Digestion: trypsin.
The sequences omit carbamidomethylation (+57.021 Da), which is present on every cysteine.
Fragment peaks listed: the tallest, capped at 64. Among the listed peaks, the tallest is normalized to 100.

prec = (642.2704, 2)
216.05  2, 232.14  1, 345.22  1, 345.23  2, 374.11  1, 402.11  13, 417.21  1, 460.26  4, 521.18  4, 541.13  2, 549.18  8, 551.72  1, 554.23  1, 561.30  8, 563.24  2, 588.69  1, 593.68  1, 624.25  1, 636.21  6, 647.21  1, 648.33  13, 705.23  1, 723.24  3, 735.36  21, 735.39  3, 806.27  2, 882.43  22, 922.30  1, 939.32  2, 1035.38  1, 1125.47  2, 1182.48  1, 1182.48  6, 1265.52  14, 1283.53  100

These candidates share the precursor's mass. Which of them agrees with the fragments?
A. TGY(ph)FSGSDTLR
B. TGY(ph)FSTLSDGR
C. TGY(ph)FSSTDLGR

Answer: C, TGY(ph)FSSTDLGR. Matched b and y ions: 9 for A, 10 for B and 15 for C.

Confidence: confident, 99%
Ion assignments:
232.14,y2
345.23,y3
374.11,a3
402.11,b3
460.26,y4
521.18,a4
549.18,b4
554.23,y9-H2O^2+
561.30,y5
563.24,y9^2+
636.21,b5
648.33,y6
705.23,b6-H2O
723.24,b6
735.36,y7
806.27,b7-H2O
882.43,y8
939.32,b8
1125.47,y9
1182.48,y10
1283.53,precursor